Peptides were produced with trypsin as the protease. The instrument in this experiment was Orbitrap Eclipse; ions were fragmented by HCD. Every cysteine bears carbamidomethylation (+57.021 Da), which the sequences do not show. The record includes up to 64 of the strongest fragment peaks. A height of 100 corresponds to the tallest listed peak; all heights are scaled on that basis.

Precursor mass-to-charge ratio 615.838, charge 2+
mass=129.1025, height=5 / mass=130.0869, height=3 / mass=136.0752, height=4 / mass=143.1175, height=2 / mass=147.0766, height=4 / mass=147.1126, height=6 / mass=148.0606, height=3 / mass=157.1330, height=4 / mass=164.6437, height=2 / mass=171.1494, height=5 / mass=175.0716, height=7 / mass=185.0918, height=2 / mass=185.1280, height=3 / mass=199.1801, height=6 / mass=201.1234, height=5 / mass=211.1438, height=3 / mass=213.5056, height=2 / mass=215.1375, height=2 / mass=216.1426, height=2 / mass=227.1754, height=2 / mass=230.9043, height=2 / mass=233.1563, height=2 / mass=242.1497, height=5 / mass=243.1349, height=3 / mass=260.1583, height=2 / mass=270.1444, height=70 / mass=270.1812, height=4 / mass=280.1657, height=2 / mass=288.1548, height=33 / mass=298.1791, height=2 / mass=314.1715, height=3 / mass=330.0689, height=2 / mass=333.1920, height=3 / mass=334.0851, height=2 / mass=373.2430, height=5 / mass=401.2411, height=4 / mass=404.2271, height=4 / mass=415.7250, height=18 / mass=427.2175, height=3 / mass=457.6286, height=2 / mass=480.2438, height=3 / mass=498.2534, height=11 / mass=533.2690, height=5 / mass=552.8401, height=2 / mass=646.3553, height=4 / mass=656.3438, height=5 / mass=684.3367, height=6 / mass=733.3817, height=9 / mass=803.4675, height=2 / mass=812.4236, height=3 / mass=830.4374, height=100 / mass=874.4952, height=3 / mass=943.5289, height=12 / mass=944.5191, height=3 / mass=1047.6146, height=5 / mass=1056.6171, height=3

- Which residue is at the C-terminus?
  K, lysine.

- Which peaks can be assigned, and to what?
  y1 147.1126, y2 333.1920, y3 404.2271, y4 533.2690, y5 646.3553, y6 733.3817, y7 830.4374, y7^2 415.7250, y8 943.5289, y9 1056.6171, b2 175.0716, b3 288.1548, b4 401.2411, y1-H2O 129.1025, y1-NH3 130.0869, y7-H2O 812.4236, b3-H2O 270.1444, a2 147.0766, a3 260.1583, a4 373.2430, PS internal 185.0918, LL-CO internal 199.1801, SL internal 201.1234, LP internal 211.1438, LE-CO internal 215.1375, LL internal 227.1754, LE internal 243.1349, LEA internal 314.1715, PSLE internal 427.2175, PSLEA internal 498.2534, PSLEAW internal 684.3367

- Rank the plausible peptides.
  SSLLPSLEAWK
Match confidence: confident, 99%

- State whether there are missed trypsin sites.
  The peptide contains none.

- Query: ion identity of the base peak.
  m/z 830.4374: y7, the last 7 residues (PSLEAWK), charge 1+.